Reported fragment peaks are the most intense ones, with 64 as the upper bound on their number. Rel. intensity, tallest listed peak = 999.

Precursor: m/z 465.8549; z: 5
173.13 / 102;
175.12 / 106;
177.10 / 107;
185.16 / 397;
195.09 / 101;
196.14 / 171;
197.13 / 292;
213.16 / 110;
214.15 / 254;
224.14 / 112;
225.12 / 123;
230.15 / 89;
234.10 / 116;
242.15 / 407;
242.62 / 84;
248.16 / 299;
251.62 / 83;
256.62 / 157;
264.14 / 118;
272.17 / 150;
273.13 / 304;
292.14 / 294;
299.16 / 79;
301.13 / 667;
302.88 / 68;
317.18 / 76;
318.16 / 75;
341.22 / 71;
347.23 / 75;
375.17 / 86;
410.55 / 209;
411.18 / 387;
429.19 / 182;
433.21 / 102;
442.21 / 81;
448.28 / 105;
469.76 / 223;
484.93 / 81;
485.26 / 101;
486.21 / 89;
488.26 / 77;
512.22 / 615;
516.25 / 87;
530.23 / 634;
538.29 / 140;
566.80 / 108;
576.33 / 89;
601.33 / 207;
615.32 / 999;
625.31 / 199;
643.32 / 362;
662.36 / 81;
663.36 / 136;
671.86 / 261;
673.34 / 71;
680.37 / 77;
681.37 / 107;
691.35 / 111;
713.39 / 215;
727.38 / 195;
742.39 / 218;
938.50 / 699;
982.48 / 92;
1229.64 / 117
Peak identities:
mz,ion
185.16,internal LV-CO
195.09,internal GH
213.16,internal LV
214.15,internal IQ-CO
230.15,y2-H2O
242.15,internal IQ
248.16,y2
256.62,b4-H2O^2
273.13,a2
292.14,internal PGH
301.13,b2
341.22,internal VIQ
347.23,y3
410.55,y11^3
411.18,b3-H2O
429.19,b3
448.28,y4
469.76,y8^2
512.22,b4-H2O
530.23,b4
538.29,y9^2
566.80,y10^2
576.33,y5
615.32,y11^2
625.31,b5-H2O
643.32,b5
671.86,y12^2
691.35,internal PQHQTV
713.39,y6
727.38,y13-NH3^2
742.39,b6
938.50,y8
1229.64,y11
Peptide call: HYQTLVIQLPGHPQHQTVTK (prob. 99%)
Share of listed intensity explained: 74% | Bond coverage: 15 of 19 | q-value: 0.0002 | From protein: Desmoplakin (Dsp, E9Q557) | Residues whose order the peaks leave open: H1-Y2, I7-Q8, P13-Q14, T19-K20

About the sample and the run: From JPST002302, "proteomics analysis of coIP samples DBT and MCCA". The sample is from Mus musculus. The sample: genotype: wild type; treatment: anti-MCCA antibody pull-down. Digestion: trypsin. Instrument used: Q Exactive. Fragmentation used: HCD.